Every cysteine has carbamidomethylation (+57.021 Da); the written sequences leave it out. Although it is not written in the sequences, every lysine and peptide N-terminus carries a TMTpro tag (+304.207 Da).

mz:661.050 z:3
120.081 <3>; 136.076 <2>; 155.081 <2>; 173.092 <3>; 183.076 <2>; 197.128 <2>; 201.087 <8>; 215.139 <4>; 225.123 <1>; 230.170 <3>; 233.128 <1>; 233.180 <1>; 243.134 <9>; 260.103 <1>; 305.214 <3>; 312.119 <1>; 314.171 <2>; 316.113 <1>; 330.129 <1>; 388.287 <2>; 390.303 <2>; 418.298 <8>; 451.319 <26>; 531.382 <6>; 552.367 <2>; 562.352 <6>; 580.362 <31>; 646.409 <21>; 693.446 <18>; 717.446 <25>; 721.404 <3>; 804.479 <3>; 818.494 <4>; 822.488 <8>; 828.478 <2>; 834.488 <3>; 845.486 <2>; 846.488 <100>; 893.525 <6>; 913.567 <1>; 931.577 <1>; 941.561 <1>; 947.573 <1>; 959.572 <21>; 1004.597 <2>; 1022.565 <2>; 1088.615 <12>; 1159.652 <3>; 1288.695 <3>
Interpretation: ILDAELEAELEK, very strong
Molecular formula: C76[13C]14H151N15[15N]4O29
Intensity explained: 92%
Bond coverage: 11 of 11
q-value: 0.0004
Stretches of unproven order: none
What each peak is: [(451.319, "y1"), (580.362, "y2"), (693.446, "y3"), (822.488, "y4"), (893.525, "y5"), (1022.565, "y6"), (418.298, "b1"), (531.382, "b2"), (646.409, "b3"), (717.446, "b4"), (846.488, "b5"), (959.572, "b6"), (1088.615, "b7"), (1159.652, "b8"), (1288.695, "b9"), (562.352, "y2-H2O"), (804.479, "y4-H2O"), (828.478, "b5-H2O"), (941.561, "b6-H2O"), (390.303, "a1"), (818.494, "a5"), (931.577, "a6"), (173.092, "internal-AE-CO"), (183.076, "internal-AE-H2O"), (201.087, "internal-AE"), (215.139, "internal-EL-CO"), (225.123, "internal-EL-H2O"), (243.134, "internal-EL"), (312.119, "internal-EAE-H2O"), (314.171, "internal-AEL"), (316.113, "internal-DAE"), (330.129, "internal-EAE"), (305.214, "cleaved tag")]

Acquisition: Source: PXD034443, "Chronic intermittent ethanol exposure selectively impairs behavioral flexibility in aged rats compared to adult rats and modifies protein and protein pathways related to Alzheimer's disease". The sample was obtained from Rattus norvegicus. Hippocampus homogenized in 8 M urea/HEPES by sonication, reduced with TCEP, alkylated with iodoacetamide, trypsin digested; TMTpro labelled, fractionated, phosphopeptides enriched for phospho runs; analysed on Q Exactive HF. Recorded for this sample: material: hippocampus; time: young adult (8 weeks old at start); tmt mix: ethanol gavage and water gavage rats; fraction: 18. Digest: trypsin. Spectra from Q Exactive HF.